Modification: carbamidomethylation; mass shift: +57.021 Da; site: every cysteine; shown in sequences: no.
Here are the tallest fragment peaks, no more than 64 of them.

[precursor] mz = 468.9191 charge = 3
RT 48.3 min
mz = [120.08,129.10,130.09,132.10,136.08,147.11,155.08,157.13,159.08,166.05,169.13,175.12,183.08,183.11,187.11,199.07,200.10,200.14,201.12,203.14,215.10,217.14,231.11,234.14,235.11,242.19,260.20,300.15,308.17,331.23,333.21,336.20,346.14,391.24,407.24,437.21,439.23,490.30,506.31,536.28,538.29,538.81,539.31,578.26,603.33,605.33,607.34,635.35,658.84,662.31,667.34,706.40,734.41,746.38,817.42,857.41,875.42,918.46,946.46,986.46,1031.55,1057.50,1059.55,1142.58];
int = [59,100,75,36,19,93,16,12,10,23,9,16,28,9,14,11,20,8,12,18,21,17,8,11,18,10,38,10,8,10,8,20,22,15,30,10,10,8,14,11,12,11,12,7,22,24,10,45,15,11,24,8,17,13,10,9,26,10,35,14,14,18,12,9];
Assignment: AQEALREFEAIK [confident, 99%]
Calculated monoisotopic mass: 1403.7409 Da; Mass error: -3.8 ppm; Explained intensity: 41%; Backbone bonds with an ion: 6 of 11; Species: Mus musculus; Measured neutral mass: 1403.735 Da
Assignments:
imm. F: 120.08
y1-H2O+: 129.10
y1-NH3+: 130.09
y1+: 147.11
b2-NH3+: 183.08
b2+: 200.10
y2-H2O+: 242.19
y2+: 260.20
y3+: 331.23
y9++: 538.81
y9++ iso1: 539.31
y10++: 603.33
y5+: 607.34
y11-NH3++: 658.84
b9-NH3+: 1057.50

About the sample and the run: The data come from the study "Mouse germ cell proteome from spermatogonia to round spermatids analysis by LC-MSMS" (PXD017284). The sample originates from Mus musculus. Experimental condition: material: male germ cells; time: round spermatids; fraction: fraction 1. The protease here was trypsin. Which instrument and fragmentation? Q Exactive HF and HCD.